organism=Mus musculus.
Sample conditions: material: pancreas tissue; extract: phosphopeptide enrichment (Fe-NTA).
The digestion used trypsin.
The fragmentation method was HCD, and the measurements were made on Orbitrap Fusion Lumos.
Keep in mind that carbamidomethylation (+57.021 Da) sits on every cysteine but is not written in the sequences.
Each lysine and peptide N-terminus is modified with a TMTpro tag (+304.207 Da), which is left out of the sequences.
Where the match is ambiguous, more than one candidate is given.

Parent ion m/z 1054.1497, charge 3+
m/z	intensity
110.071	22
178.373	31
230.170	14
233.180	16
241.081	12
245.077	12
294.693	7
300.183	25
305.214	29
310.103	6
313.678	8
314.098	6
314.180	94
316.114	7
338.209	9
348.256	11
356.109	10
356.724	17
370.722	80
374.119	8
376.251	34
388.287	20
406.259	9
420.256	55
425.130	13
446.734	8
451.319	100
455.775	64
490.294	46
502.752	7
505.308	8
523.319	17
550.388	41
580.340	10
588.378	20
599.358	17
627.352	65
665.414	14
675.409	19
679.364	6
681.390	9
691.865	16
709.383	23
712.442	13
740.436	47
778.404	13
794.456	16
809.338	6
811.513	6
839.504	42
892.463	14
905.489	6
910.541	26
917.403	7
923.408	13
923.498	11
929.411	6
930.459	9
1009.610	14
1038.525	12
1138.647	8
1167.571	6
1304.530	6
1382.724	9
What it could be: {"GQHLVAVEEDAES[+79.9663]EDEDEEDVK": "99%"}
Molecular formula: C116[13C]14H205N28[15N]4O56P
Theoretical neutral mass: 3159.4266 Da
Precursor mass error: +0.2 ppm
Intensity explained: 68%
Taxon: Mus musculus
Observed mass: 3159.427 Da
Specificity: one end was not made by the enzyme
Residues the ladder does not order: G1-Q2, E9-D10, A11-D15
Ions assigned: 451.32: y_1, 550.39: y_2, 665.41: y_3, 794.46: y_4, 923.50: y_5, 1038.53: y_6, 1167.57: y_7, 490.29: b_2, 627.35: b_3, 314.18: b_3 2+, 740.44: b_4, 370.72: b_4 2+, 839.50: b_5, 420.26: b_5 2+, 910.54: b_6, 455.78: b_6 2+, 1009.61: b_7, 505.31: b_7 2+, 1138.65: b_8, 1382.72: b_10, 691.87: b_10 2+, 905.49: y_5-H2O, 599.36: a_3, 712.44: a_4, 811.51: a_5, 245.08: internal ED, 316.11: internal EDA, 356.11: internal EED-H2O, 374.12: internal EED, 110.07: imm. H, 305.21: whole tag